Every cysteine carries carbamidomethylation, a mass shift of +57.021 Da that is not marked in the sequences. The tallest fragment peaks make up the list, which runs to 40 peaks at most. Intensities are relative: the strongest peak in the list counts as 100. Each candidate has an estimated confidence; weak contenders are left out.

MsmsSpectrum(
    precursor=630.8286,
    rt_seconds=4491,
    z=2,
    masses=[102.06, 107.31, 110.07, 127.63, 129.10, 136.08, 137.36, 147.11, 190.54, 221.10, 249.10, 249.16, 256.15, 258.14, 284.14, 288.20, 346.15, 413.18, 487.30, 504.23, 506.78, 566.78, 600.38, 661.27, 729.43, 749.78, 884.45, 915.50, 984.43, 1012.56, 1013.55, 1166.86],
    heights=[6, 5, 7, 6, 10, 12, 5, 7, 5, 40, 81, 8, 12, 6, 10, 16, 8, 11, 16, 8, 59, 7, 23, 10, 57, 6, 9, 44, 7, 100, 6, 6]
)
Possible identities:
  [Gln->pyro-Glu]-QHPWELSRPK [99%]
Modified residues: cyclisation to pyroglutamate on the N-terminus; Elemental formula: C58H85N17O15; Calculated mass: 1259.6411 Da; Precursor error: +1.2 ppm; Explained intensity: 82%; Backbone bonds with an ion: 6 of 9; Protein's organism: Saccharomyces cerevisiae; Precursor neutral mass: 1259.643 Da; Residues the ladder does not order: Q1-H2, S7-P9
Interpreted peaks: 102.06 is Imm-E | 110.07 is Imm-H | 129.10 is y1-H2O | 147.11 is y1 | 221.10 is a2 | 249.10 is b2 | 256.15 is int PW-CO | 284.14 is int PW | 346.15 is b3 | 413.18 is int PWE | 487.30 is y4 | 506.78 is y8++ | 600.38 is y5 | 661.27 is b5 | 729.43 is y6 | 915.50 is y7 | 1012.56 is y8

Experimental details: Source organism: Saccharomyces cerevisiae. Experimental condition: material: mitochondria. Protein digestion was performed with trypsin. Analysis was carried out on Orbitrap Exploris 480.